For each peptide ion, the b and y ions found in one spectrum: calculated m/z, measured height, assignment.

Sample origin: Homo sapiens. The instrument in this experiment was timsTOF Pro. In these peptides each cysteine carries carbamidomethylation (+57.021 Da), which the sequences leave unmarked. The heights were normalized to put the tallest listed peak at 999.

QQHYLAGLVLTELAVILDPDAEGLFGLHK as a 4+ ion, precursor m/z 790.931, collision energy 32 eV
[456.240,624] b8^2
[592.309,913] y11^2
[612.840,632] b11^2
[670.331,476] b5
[677.362,819] b12^2
[706.364,663] y13^2
[733.904,999] b13^2
[769.422,523] b14^2
[812.441,531] y15^2
[847.959,617] y16^2
[904.501,554] y17^2
[969.023,773] y18^2
[1010.542,648] b9
[1123.626,515] b10
[1183.611,94] y11

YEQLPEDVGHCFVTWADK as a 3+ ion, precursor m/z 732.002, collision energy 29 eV
[293.113,380] b2
[421.172,980] b3
[534.256,368] b4
[610.779,539] y10^2
[620.304,496] y5
[782.348,533] y13^2
[830.875,999] y14^2
[866.441,490] y7
[875.378,55] b7
[887.417,343] y15^2
[951.446,521] y16^2
[966.933,889] b16^2
[1015.967,306] y17^2
[1220.552,147] y10

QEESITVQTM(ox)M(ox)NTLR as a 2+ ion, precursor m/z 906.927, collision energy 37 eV
[387.151,323] b3
[474.183,999] b4
[503.294,942] y4
[587.267,828] b5
[688.315,856] b6
[898.412,257] y7
[1026.471,495] y8
[1125.539,485] y9
[1226.587,828] y10

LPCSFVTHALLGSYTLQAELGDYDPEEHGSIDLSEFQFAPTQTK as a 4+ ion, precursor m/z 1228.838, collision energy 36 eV
[248.160,410] y2
[574.320,363] y5
[620.331,999] b11^2
[645.357,476] y6
[792.425,262] y7
[824.414,654] b15^2
[880.956,600] b16^2
[920.484,143] y8
[944.985,541] b17^2
[1045.025,696] b19^2
[1101.567,309] b20^2
[1126.571,541] b10
[1196.595,202] y10
[1269.123,351] b23^2
[1283.627,547] y11
[1326.636,131] b24^2
[1356.109,719] y24^2

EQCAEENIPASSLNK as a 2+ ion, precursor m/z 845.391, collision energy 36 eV
[461.272,999] y4
[489.176,684] b4
[548.304,669] y5
[618.219,707] b5
[619.341,707] y6
[716.394,699] y7
[829.478,577] y8
[861.304,815] b7
[974.388,492] b8
[1072.563,423] y10
[1201.606,192] y11
[1272.643,330] y12

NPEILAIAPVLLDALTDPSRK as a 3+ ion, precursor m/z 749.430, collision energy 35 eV
[341.146,843] b3
[454.230,687] b4
[487.299,794] y4
[567.314,765] b5
[602.326,999] y5
[638.351,772] b6
[664.383,666] y12^2
[703.373,404] y6
[712.909,460] y13^2
[748.428,475] y14^2
[751.435,609] b7
[804.970,390] y15^2
[816.457,631] y7
[822.472,305] b8
[840.488,638] y16^2
[887.495,354] y8
[897.030,858] y17^2
[953.572,383] y18^2
[1002.521,602] y9
[1018.593,489] b10
[1115.605,545] y10
[1131.677,347] b11
[1228.690,574] y11
[1327.758,149] y12
[1424.811,383] y13

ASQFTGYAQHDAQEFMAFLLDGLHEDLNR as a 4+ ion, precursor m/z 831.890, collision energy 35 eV
[392.191,295] y6^2
[477.244,672] y8^2
[534.757,999] y9^2
[535.251,813] b5
[646.315,307] y5
[721.375,500] y12^2
[755.336,487] b7
[756.894,864] y13^2
[767.831,416] b14^2
[822.414,493] y14^2
[826.373,480] b8
[841.366,275] b15^2
[896.458,282] y7
[953.480,179] y8

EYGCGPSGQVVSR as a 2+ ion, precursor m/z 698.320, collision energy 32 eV
[262.151,649] y2
[293.113,281] b2
[350.135,354] b3
[361.219,593] y3
[460.288,347] y4
[510.165,312] b4
[567.187,205] b5
[588.346,201] y5
[645.368,576] y6
[664.240,583] b6
[732.400,281] y7
[829.453,999] y8
[886.474,253] y9
[1035.420,121] b10
[1046.505,288] y10
[1103.526,454] y11
[1134.488,83] b11